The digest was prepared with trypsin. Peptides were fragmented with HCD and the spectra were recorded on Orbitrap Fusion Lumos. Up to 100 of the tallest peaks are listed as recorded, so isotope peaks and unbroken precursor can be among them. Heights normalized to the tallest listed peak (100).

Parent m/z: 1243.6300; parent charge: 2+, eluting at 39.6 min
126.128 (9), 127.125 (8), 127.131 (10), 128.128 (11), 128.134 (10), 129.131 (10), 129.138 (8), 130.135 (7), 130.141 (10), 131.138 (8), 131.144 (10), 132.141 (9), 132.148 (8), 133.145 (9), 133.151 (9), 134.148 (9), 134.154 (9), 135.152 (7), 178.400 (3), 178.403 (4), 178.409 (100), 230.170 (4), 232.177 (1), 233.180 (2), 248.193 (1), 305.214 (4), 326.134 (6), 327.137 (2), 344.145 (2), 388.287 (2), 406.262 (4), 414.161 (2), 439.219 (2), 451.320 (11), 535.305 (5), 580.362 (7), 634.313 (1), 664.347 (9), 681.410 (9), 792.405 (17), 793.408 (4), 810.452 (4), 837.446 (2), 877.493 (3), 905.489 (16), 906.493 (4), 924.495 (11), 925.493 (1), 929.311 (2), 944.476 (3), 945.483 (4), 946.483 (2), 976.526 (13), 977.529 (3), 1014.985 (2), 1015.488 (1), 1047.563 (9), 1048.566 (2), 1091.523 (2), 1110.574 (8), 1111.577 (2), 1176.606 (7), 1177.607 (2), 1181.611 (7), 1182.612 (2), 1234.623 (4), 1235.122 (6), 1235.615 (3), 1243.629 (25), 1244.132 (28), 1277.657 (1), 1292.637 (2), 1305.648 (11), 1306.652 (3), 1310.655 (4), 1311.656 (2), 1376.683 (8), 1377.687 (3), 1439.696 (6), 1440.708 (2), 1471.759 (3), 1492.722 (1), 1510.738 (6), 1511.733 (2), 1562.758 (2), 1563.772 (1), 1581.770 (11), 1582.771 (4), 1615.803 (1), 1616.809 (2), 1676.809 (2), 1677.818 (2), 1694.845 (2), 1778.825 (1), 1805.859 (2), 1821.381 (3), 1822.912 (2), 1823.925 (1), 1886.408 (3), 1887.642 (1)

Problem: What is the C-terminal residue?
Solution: The residue is lysine (K).

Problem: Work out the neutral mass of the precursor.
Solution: M = (m/z − 1.00728) × 2 = 2485.245 Da.

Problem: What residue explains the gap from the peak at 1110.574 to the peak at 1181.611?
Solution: The gap amounts to 71.037; the matching residue is alanine (A) at residue mass 71.037.

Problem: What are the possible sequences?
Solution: [TMTpro]-TEEQIAAEEAWNETEK[TMTpro] [very high, 99%]

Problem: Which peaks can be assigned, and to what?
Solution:
y1: 451.320
y2: 580.362
y3: 681.410
y4: 810.452
y5: 924.495
y6: 1110.574
y7: 1181.611
y8: 1310.655
y9: 1439.696
y10: 1510.738
y11: 1581.770
y12: 1694.845
y13: 1822.912
b1: 406.262
b2: 535.305
b3: 664.347
b4: 792.405
b5: 905.489
b6: 976.526
b7: 1047.563
b8: 1176.606
b9: 1305.648
b10: 1376.683
b11: 1562.758
b12: 1676.809
b13: 1805.859
y8-H2O: 1292.637
y10-H2O: 1492.722
a5: 877.493
a9: 1277.657
prec-H2O++: 1234.623
prec++: 1243.629
whole tag: 305.214
reporter: 126.128
reporter: 127.125
reporter: 127.131
reporter: 128.128
reporter: 128.134
reporter: 129.131
reporter: 129.138
reporter: 130.135
reporter: 130.141
reporter: 131.138
reporter: 131.144
reporter: 132.141
reporter: 132.148
reporter: 133.145
reporter: 133.151
reporter: 134.148
reporter: 134.154
reporter: 135.152
b4 isotope: 793.408
b5 isotope: 906.493
y5 isotope: 925.493
b6 isotope: 977.529
b7 isotope: 1048.566
y6 isotope: 1111.577
b8 isotope: 1177.607
y7 isotope: 1182.612
prec-H2O++ isotope: 1235.122
prec-H2O++ 2nd isotope: 1235.615
prec++ isotope: 1244.132
b9 isotope: 1306.652
y8 isotope: 1311.656
b10 isotope: 1377.687
y9 isotope: 1440.708
y10 isotope: 1511.733
b11 isotope: 1563.772
y11 isotope: 1582.771
b12 isotope: 1677.818
y13 isotope: 1823.925

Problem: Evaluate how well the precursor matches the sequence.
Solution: The theoretical value, m/z 1243.6308, yields a relative error of -0.6 ppm.

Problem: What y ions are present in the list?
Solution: y1, y2, y3, y4, y5, y6, y7, y8, y9, y10, y11, y12 and y13.

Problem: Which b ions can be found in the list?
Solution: b1, b2, b3, b4, b5, b6, b7, b8, b9, b10, b11, b12 and b13.